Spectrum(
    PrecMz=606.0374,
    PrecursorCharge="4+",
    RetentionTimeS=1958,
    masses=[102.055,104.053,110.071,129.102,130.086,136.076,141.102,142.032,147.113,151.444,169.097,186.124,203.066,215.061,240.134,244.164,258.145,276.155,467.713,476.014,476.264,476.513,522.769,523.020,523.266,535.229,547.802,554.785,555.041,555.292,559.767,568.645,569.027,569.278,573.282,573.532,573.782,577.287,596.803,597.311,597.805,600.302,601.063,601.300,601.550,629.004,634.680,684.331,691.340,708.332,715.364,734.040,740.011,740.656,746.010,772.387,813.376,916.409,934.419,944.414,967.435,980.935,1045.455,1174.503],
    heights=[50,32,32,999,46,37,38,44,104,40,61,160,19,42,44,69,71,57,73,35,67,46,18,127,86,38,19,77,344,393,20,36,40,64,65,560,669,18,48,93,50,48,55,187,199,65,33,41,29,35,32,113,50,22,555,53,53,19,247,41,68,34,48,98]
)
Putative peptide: GKPTREAEEMTEKPEMTAEEK
Chance of being right: 90%
Alternative assignments: none
Mods: none
Chemical formula: C99H165N27O39S2
Theoretical neutral mass: 2420.1199 Da
Precursor error: +0.2 ppm
Backbone bonds with an ion: 5 of 20
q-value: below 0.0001
Protein: Cilia- and flagella-associated protein 36 (Cfap36, Q8C6E0)
Residues: 303-323
Observed mass: 2420.120 Da
Identified fragments:
102.055 imm. E
104.053 imm. M
129.102 y1-H2O
130.086 y1-NH3
147.113 y1
169.097 b2-NH3
186.124 b2
258.145 y2-H2O
276.155 y2
467.713 y8(2+)
555.292 internal PTREA
577.287 y5
684.331 internal PTREAE
746.010 y19(3+)
916.409 y8-H2O
934.419 y8

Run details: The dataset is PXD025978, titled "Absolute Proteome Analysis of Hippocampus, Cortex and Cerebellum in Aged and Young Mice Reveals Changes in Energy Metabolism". The sample under study is from Mus musculus. Recorded for this sample: strain: C57BL/10J; extract: SDS lysate, MED FASP LysC and trypsin digest. The protease here was trypsin. Precursors were fragmented using HCD; instrument: Q Exactive HF.